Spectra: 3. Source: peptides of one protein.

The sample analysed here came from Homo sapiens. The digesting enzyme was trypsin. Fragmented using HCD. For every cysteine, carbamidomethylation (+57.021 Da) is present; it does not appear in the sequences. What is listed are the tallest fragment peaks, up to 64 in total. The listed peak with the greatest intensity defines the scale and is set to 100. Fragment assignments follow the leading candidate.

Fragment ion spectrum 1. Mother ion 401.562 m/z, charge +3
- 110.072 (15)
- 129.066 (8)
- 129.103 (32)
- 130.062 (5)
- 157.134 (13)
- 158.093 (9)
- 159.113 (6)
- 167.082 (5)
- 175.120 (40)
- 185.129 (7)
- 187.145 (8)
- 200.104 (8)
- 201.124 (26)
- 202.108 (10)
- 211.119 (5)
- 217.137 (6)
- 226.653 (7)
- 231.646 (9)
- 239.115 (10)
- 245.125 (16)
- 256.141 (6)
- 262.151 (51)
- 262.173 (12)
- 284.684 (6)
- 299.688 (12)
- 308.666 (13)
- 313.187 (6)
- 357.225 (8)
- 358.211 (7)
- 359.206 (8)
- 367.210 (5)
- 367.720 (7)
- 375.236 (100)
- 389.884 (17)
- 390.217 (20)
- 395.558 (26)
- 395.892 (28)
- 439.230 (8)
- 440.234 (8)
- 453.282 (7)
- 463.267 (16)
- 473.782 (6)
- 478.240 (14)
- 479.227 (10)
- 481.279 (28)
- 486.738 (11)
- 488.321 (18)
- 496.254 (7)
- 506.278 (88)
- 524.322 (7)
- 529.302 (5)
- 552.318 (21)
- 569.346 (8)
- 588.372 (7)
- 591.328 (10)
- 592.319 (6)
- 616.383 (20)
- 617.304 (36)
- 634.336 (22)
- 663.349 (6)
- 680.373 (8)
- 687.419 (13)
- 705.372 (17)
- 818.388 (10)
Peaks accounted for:
- 175.120: y_1
- 262.151: y_2
- 375.236: y_3
- 506.278: y_4
- 634.336: y_5
- 705.372: y_6
- 473.782: y_8(2+)
- 569.346: b_5
- 158.093: y_1-NH3
- 245.125: y_2-NH3
- 358.211: y_3-NH3
- 617.304: y_5-NH3
- 308.666: y_5-H2O(2+)
- 529.302: y_9-NH3(2+)
- 239.115: b_2-H2O
- 367.210: b_3-H2O
- 481.279: b_4-NH3
- 552.318: b_5-NH3
- 680.373: b_6-NH3
- 357.225: a_3
- 395.558: parent-H2O(3+)
- 395.892: parent-NH3(3+)
- 157.134: LA-CO internal
- 185.129: LA internal
- 200.104: AQ internal
- 201.124: LS internal
- 313.187: LAQ internal
Top hit: QQKLAQMLSR [high]

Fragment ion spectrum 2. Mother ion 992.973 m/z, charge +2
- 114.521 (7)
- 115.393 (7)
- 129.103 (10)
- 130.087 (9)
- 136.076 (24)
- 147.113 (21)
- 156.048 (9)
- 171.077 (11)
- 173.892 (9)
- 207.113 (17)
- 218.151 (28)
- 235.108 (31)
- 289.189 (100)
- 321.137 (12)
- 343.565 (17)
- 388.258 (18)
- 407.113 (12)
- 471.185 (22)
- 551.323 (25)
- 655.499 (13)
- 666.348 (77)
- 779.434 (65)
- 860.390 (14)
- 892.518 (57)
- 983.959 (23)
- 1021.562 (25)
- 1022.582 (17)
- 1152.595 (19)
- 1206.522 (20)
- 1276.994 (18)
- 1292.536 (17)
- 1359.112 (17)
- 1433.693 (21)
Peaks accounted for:
- 147.113: y_1
- 218.151: y_2
- 289.189: y_3
- 388.258: y_4
- 551.323: y_5
- 666.348: y_6
- 779.434: y_7
- 892.518: y_8
- 1021.562: y_9
- 235.108: b_2
- 1206.522: b_10
- 129.103: y_1-H2O
- 130.087: y_1-NH3
- 207.113: a_2
- 136.076: immonium Y
Top hit: AYTSEHQM[Oxidation]ELLDYVAAK [high]

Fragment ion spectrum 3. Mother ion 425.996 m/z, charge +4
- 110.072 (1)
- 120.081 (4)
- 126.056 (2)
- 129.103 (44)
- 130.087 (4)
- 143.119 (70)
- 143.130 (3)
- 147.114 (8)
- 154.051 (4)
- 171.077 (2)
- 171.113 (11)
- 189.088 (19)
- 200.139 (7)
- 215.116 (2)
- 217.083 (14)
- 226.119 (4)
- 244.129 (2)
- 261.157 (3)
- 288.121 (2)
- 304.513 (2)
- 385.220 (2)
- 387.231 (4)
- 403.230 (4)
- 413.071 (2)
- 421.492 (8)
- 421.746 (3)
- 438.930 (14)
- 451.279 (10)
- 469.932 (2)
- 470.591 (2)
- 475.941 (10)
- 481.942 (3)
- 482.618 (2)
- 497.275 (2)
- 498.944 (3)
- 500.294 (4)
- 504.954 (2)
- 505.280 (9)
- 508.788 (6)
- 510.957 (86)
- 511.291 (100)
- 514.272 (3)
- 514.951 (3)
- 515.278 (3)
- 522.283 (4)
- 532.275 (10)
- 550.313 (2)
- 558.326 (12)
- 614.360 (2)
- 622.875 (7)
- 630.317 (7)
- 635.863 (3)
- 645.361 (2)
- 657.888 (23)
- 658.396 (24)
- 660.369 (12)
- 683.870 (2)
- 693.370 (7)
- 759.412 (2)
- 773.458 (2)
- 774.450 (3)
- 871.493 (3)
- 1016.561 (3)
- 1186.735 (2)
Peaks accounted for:
- 147.114: y_1
- 261.157: y_2
- 403.230: y_4
- 532.275: y_5
- 660.369: y_6
- 773.458: y_7
- 387.231: y_7(2+)
- 451.279: y_8(2+)
- 508.788: y_9(2+)
- 558.326: y_10(2+)
- 657.888: y_12(2+)
- 438.930: y_12(3+)
- 481.942: y_13(3+)
- 510.957: y_14(3+)
- 171.113: b_2
- 129.103: y_1-H2O
- 130.087: y_1-NH3
- 244.129: y_2-NH3
- 385.220: y_4-H2O
- 143.119: a_2
- 421.492: parent-H2O(4+)
- 189.088: SE-CO internal
- 200.139: AK internal
- 217.083: SE internal
- 288.121: SEA internal
- 421.746: parent-H2O(4+) 13C
- 511.291: y_14(3+) 13C
- 658.396: y_12(2+) 13C
Top hit: GLSEAKVDKIKEAANK [high]

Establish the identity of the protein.
Meiotic recombination protein DMC1/LIM15 homolog (DMC1, Q14565).

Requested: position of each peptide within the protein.
GLSEAKVDKIKEAANK (64-79), AYTSEHQMELLDYVAAK (193-209), QQKLAQMLSR (243-252).

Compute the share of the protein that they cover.
The coverage comes to 43 of 340 residues, or 13%.